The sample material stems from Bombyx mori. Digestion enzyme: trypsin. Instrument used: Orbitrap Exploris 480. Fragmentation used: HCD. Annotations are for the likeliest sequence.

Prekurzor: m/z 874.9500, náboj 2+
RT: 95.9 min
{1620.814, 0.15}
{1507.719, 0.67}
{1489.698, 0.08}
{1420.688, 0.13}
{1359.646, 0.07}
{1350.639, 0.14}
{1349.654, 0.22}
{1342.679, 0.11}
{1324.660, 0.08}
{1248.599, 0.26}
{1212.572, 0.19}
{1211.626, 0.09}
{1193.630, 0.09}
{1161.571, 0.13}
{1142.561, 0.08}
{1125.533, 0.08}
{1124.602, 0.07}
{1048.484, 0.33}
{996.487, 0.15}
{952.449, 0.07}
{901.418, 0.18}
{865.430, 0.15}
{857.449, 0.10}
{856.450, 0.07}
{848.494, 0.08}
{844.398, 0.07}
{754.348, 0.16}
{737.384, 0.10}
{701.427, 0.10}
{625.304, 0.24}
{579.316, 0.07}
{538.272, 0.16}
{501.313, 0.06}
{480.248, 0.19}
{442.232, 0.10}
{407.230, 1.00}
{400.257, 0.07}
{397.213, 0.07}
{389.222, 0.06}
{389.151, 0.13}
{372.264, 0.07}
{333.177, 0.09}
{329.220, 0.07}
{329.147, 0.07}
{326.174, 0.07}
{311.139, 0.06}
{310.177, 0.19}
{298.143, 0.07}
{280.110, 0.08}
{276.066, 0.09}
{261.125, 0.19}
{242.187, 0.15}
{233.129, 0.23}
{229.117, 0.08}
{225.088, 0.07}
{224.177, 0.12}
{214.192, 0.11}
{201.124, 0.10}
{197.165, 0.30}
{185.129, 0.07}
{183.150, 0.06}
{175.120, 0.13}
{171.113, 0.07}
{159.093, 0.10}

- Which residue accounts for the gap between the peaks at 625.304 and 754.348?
  Peak-to-peak difference 129.044; matches glutamate (E), residue mass 129.043.

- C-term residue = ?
  Residue: lysine (K).

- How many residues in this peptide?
  Its length is 15 residues.

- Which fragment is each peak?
  y2	310.18
y3	407.23
y4	538.27
y5	625.30
y6	754.35
y7	901.42
y8	1048.48
y9	1161.57
y10	1248.60
y11	1349.65
y12	1420.69
y13	1507.72
y14	1620.81
b2	242.19
b3	329.22
b4	400.26
b7	701.43
b8	848.49
b10	1124.60
b11	1211.63
b12	1342.68
y3-18	389.22
y13-18	1489.70
b2-18	224.18
b11-18	1193.63
b12-18	1324.66
a2	214.19
a4	372.26
internal IS	201.12
internal PY-28	233.13
internal PY	261.13

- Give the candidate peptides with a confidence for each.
  KISATSIFFESMPYK, 99%
Looks chimeric with: IDC(cam)FSEMQSAVFGEK, charge 2, m/z 874.39; its peaks: b2 229.12, y3 333.18, b3 389.15, y4 480.25, y5 579.32, y7 737.38, y9 996.49, y10 1125.53